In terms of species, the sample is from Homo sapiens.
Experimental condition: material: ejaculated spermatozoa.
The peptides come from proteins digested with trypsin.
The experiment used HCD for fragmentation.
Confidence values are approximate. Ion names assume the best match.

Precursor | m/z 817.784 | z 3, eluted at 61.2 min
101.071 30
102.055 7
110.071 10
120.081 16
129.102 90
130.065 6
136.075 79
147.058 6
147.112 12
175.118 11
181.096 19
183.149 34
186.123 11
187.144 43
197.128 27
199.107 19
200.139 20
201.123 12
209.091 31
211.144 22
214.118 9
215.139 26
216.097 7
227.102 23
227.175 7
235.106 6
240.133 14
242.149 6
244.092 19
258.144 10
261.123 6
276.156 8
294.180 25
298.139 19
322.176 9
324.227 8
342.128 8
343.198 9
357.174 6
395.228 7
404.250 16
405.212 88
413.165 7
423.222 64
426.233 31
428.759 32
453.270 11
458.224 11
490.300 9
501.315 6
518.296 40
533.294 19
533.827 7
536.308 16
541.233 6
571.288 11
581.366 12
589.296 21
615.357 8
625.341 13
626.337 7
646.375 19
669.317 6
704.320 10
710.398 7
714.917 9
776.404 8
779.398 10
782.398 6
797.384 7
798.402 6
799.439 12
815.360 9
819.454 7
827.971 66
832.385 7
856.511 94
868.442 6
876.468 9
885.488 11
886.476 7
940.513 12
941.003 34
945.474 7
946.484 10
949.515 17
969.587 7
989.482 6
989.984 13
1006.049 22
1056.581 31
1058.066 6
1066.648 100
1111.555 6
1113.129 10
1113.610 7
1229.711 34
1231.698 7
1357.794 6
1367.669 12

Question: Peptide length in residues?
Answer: Residue count: 21.

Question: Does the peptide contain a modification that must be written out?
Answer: No, nothing to report.

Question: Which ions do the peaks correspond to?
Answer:
- 147.112: y1+
- 276.156: y2+
- 404.250: y3+
- 533.294: y4+
- 646.375: y5+
- 856.511: y7+
- 428.759: y7++
- 969.587: y8+
- 1066.648: y9+
- 533.827: y9++
- 1229.711: y10+
- 615.357: y10++
- 1357.794: y11+
- 714.917: y12++
- 827.971: y14++
- 885.488: y15++
- 949.515: y16++
- 1006.049: y17++
- 1056.581: y18++
- 1113.129: y19++
- 227.102: b2+
- 129.102: y1-H2O+
- 258.144: y2-H2O+
- 819.454: y14-NH3++
- 940.513: y16-H2O++
- 941.003: y16-NH3++
- 209.091: b2-H2O+
- 322.176: b3-H2O+
- 423.222: b4-H2O+
- 536.308: b5-H2O+
- 779.398: b7-H2O+
- 1367.669: b12-H2O+
- 102.055: a1+
- 199.107: a2+
- 183.149: int. PI-CO
- 187.144: int. IT-CO
- 197.128: int. IT-H2O
- 200.139: int. AK
- 211.144: int. PI
- 215.139: int. IT
- 216.097: int. QD-CO
- 227.175: int. LI
- 242.149: int. LQ
- 244.092: int. QD
- 261.123: int. YP
- 298.139: int. PEA
- 324.227: int. LPL
- 342.128: int. DPE
- 343.198: int. TLQ
- 357.174: int. LQD
- 413.165: int. DPEA
- 426.233: int. PEAK
- 453.270: int. PLIE
- 458.224: int. TLQD
- 581.366: int. PLIEK
- 589.296: int. PEAKY
- 101.071: immonium Q
- 136.075: immonium Y

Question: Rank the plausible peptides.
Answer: EPITLQDPEAKYPLPLIEKEK
Confidence: 99%

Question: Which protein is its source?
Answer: NADH-cytochrome b5 reductase 2 (CYB5R2, Q6BCY4), residues 7 to 27.

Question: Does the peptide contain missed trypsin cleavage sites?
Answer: Cleavage was missed after K11 and K19, for a total of 2.

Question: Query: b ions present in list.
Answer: b2.

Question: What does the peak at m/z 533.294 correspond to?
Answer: m/z 533.294 is y4+: the last 4 residues (EKEK), charge 1+.